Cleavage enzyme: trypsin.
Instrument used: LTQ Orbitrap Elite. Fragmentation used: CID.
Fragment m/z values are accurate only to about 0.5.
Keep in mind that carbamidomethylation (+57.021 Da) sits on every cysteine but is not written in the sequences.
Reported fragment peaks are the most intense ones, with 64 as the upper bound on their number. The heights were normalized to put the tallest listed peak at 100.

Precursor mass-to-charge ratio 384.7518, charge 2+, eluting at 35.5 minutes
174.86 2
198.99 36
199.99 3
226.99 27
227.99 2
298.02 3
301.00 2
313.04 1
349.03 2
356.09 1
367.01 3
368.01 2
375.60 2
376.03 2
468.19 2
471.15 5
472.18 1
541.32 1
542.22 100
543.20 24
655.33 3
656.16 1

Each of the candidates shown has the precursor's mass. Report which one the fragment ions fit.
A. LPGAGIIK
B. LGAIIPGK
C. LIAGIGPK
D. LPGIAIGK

LIAGIGPK, labeled C. Tally of matched b and y ions: 1 for A, 3 for B, 7 for C and 1 for D.

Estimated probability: 98%
Labelled peaks:
198.99  a2
226.99  b2 or y2-NH3
298.02  b3
468.19  b5
471.15  y5
472.18  y5+i
542.22  y6
543.20  y6+i
655.33  y7
656.16  y7+i